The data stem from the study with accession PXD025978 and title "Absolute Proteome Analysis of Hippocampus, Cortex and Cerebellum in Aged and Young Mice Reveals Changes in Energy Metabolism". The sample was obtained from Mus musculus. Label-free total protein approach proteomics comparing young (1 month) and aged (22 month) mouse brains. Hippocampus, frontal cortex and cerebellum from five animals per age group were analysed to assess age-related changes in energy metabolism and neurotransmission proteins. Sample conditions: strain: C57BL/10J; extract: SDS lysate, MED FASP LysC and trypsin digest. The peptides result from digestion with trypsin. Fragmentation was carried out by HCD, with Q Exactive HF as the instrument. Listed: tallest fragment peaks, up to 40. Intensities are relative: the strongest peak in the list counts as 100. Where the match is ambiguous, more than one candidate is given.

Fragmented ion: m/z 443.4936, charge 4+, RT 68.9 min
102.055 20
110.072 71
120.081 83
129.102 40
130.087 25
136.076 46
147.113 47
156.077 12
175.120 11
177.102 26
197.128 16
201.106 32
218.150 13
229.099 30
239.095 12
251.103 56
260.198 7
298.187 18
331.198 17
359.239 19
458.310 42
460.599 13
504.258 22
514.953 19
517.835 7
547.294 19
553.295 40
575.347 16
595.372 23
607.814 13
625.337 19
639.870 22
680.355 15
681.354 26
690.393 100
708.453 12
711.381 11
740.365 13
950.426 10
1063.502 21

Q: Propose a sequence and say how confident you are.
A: IN[+0.9840]YTEDRAVLHVALR [probable, 95%]

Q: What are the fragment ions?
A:
* 690.39 = y12++
* 110.07 = imm H
* 136.08 = imm Y
* 458.31 = y4
* 553.30 = y14+++
* 595.37 = y5
* 639.87 = y11++
* 1063.50 = b9
* 102.06 = imm E
* 514.95 = y13+++
* 359.24 = y3
* 298.19 = y5++
* 575.35 = y10++
* 460.60 = y12+++
* 708.45 = y6
* 175.12 = y1
* 517.84 = y9++

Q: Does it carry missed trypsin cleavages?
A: Missed cleavage count: 1; located after R7.

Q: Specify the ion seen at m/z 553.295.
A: The peak at m/z 553.295 comes from y14+++, that is, the last 14 residues (NYTEDRAVLHVALR), charge 3+.